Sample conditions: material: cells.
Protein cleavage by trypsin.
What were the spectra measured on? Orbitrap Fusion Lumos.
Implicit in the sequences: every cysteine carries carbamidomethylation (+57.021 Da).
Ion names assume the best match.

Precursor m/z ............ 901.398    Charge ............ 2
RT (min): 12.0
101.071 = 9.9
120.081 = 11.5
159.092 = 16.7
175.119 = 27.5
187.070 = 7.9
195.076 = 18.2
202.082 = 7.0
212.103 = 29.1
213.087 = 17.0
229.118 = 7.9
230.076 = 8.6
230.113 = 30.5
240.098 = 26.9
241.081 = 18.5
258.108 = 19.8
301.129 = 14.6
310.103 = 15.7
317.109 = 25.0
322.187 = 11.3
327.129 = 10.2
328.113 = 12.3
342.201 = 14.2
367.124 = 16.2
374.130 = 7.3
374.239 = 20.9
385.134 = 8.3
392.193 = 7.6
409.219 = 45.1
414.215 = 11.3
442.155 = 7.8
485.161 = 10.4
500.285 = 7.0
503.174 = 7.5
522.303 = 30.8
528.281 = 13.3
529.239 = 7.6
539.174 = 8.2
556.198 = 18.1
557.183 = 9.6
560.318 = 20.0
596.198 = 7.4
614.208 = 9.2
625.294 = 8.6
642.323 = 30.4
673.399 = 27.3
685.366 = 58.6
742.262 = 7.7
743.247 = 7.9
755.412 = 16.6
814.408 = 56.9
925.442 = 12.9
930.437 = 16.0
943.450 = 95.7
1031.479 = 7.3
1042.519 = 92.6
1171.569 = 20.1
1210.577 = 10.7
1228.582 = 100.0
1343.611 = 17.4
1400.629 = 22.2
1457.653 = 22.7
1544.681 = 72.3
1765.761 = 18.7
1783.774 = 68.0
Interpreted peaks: y10 = 1228.582 | y7 = 943.450 | y8 = 1042.519 | y14 = 1544.681 | y5 = 685.366 | y6 = 814.408 | y3 = 409.219 | y4 = 522.303 | a2 = 230.113 | y1 = 175.119 | b2-H2O = 240.098 | internal SGGD = 317.109 | y13 = 1457.653 | y12 = 1400.629 | y9 = 1171.569 | b2 = 258.108 | b2-NH3 = 241.081 | b6-H2O = 556.198 | y11 = 1343.611 | y7-H2O = 925.442 | b3-NH3 = 328.113 | Imm-F = 120.081 | y2 = 322.187 | y10-H2O = 1210.577 | b3-H2O = 327.129 | a1 = 101.071 | b6-NH3 = 557.183 | b7-NH3 = 614.208 | internal GGD = 230.076 | b4-NH3 = 385.134 | b8-NH3 = 743.247 | internal GE = 187.070 | internal EV = 229.118 | b5-NH3 = 442.155 | b8-H2O = 742.262 | y3-NH3 = 392.193 | internal SGG = 202.082
Candidate: QESGGDGEVEEYLSFR (99%)
PTMs: none; Monoisotopic mass: 1800.7802 Da; Matched intensity: 68%; Backbone bonds with an ion: 14 of 15; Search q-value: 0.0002